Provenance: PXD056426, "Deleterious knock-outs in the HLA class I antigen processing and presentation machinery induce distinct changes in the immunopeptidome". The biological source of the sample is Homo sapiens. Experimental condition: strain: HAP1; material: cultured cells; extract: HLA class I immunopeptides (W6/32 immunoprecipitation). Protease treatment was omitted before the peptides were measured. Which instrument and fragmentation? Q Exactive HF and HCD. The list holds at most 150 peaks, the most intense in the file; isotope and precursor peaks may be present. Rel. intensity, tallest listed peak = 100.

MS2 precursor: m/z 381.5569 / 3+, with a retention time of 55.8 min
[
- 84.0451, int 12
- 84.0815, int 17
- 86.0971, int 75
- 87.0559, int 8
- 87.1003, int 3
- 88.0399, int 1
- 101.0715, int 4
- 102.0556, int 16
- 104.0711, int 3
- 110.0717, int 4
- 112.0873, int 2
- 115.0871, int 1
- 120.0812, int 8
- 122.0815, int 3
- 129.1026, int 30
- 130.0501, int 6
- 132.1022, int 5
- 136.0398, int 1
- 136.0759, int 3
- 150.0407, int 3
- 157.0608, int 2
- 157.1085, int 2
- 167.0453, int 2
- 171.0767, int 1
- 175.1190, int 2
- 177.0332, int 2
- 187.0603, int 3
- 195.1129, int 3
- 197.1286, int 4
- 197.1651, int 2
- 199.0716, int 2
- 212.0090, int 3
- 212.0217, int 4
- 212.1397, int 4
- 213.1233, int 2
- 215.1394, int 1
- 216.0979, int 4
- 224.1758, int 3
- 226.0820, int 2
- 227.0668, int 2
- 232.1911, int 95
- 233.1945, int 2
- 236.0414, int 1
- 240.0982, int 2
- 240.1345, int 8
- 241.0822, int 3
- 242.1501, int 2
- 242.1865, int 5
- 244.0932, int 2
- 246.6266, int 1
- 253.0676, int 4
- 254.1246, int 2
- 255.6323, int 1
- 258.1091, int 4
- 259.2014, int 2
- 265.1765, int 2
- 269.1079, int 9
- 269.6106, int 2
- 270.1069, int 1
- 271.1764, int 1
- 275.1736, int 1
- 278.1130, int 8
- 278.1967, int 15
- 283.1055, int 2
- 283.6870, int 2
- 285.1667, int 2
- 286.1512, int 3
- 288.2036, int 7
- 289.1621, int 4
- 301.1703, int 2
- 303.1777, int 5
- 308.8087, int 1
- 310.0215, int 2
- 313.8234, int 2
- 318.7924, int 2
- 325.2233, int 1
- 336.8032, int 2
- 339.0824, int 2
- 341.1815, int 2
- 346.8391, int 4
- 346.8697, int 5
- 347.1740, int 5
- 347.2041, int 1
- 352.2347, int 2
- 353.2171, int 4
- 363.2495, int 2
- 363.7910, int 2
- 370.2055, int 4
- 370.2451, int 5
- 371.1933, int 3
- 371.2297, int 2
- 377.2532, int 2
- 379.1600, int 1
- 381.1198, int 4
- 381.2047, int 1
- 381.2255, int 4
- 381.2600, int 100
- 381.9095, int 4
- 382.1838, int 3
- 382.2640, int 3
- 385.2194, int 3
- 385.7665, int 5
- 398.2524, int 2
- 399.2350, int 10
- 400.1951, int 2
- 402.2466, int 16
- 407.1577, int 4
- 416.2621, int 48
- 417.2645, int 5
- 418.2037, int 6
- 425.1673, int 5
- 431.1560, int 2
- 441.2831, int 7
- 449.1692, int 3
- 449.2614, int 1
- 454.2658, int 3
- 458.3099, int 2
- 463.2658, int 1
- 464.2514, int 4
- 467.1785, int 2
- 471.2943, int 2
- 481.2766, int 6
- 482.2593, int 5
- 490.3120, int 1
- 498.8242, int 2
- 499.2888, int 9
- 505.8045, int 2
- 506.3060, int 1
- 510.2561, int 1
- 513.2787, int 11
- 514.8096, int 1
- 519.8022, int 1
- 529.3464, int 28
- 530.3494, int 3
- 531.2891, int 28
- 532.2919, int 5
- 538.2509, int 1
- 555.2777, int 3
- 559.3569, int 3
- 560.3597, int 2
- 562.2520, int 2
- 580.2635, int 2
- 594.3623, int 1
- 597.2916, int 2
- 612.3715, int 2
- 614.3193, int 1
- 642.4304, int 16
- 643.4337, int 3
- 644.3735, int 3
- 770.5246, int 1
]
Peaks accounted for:
imm. L/I	86.0971
y3	416.2621
y4	529.3464
imm. K-NH3	84.0815
y5	642.4304
imm. E	102.0556
imm. E-H2O	84.0451
y3-NH3	399.2350
a1	87.0559
y2	288.2036
y7-H2O(2+)	441.2831
y1	132.1022
y3+i	417.2645
y6(2+)	385.7665
int. EKI-H2O	353.2171
a2	216.0979
imm. Q	101.0715
y5+i	643.4337
y4+i	530.3494
imm. L/I+i	87.1003
y8-H2O(2+)	505.8045
y4(2+)	265.1765
b2-H2O	226.0820
int. EKI	371.2297
y6-NH3(2+)	377.2532
imm. R-NH3	112.0873
b5-NH3	597.2916
b2	244.0932
b2-NH3	227.0668
y3-H2O	398.2524
y2-NH3	271.1764
y8-H2O(2+)+i	506.3060
y6	770.5246
y8(2+)	514.8096
b5	614.3193
Ranked matches:
- NEEKIIQRL	99%
Error: +2.9 ppm
Explained intensity: 34%
Cleavages seen: 8 of 8
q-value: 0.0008
Taxon: Homo sapiens
Probably co-isolated: KLQELENRL (3+), giving b2 242.1865, b3 370.2451, y3 402.2466, b4 499.2888, y4 531.2891, b5 612.3715, y5 644.3735